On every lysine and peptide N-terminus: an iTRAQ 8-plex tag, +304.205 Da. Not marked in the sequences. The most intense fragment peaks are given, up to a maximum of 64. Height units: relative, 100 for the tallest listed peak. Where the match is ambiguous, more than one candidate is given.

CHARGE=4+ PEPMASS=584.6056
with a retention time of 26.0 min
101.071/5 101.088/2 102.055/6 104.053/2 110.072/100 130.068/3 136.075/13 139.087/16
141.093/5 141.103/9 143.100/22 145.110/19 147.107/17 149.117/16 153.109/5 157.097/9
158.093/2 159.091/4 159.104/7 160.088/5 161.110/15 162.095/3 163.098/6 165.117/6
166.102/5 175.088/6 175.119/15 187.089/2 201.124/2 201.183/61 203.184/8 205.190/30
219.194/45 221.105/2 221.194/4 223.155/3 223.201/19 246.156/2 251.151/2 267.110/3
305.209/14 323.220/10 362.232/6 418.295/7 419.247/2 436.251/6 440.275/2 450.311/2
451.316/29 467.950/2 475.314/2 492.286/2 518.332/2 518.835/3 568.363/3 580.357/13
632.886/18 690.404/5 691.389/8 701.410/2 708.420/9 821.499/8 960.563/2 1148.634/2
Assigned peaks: y1 +K (451.32), y2 +E (580.36), y3 +Q (708.42), y4 +I (821.50), b1 +G (362.23), b2 +L (475.31), b4^2 +KE (518.84), b5^2 +V (568.36), b6^2 +E (632.89), b7^2 +H (701.41), b7^3 (467.95), y3-H2O (690.40), y3-NH3 (691.39), imm Q (101.07), imm E (102.06), imm H (110.07), cleaved tag (305.21)
Rank 1: GLKEVEHLIQEK
Chance of being right: 99%
PTMs: only the fixed ones; Molecular formula: C84[13C]21H179N26[15N]3O29; Calculated mass: 2334.4039 Da; Mass error: -4.5 ppm; Explained intensity: 35%; Cleavages seen: 10 of 11; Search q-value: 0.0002; Species: Acanthochromis polyacanthus; Observed mass: 2334.393 Da; Residues the ladder does not order: K3-E4

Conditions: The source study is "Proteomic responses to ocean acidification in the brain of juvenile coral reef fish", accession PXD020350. The sample comes from Acanthochromis polyacanthus. Sample details: material: whole brain; time: juvenile, 5 weeks old; extract: protein, tryptic peptides, SCX fractionated; mixed channels: control and elevated CO2 (short-term, long-term, inter-generational) for sensitive and tolerant parental phenotypes. The digest was prepared with trypsin. Instrument for these spectra: Q Exactive HF.